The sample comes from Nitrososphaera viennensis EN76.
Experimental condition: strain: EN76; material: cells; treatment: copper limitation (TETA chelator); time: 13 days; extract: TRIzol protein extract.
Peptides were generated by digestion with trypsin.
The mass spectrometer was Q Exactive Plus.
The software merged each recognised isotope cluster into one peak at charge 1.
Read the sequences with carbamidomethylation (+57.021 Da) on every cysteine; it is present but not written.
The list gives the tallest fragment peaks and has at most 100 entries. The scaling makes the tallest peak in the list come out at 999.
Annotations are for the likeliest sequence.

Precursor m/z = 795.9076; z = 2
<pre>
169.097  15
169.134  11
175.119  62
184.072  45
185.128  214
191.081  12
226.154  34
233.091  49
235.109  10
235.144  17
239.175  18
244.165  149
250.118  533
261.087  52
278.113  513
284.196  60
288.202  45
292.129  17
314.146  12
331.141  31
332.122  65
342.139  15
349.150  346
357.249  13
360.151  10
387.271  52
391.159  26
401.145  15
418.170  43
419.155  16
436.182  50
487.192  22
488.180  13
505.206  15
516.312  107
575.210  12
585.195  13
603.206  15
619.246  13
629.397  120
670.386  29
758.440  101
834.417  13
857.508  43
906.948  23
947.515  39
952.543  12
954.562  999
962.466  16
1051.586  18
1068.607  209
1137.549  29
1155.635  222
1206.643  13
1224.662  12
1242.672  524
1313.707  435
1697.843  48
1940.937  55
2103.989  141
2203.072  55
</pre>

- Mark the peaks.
  175.119 -> y1, 288.202 -> y2, 387.271 -> y3, 516.312 -> y4, 629.397 -> y5, 758.440 -> y6, 857.508 -> y7, 954.562 -> y8, 1068.607 -> y9, 1155.635 -> y10, 1242.672 -> y11, 1313.707 -> y12, 278.113 -> b2, 349.150 -> b3, 436.182 -> b4, 1051.586 -> y9-NH3, 1224.662 -> y11-H2O, 261.087 -> b2-NH3, 331.141 -> b3-H2O, 332.122 -> b3-NH3, 418.170 -> b4-H2O, 419.155 -> b4-NH3, 505.206 -> b5-H2O, 619.246 -> b6-H2O, 250.118 -> a2, 235.109 -> internal-YA, 360.151 -> internal-ASSN

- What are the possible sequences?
  NYASSNPVEIEVLR
Match confidence: secure
Other candidates: none close

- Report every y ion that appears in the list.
  y1, y2, y3, y4, y5, y6, y7, y8, y9, y10, y11 and y12.

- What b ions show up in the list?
  b2, b3 and b4.

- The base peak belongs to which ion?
  The ion at m/z 954.562 is y8, corresponding to the last 8 residues (PVEIEVLR), charge 1+.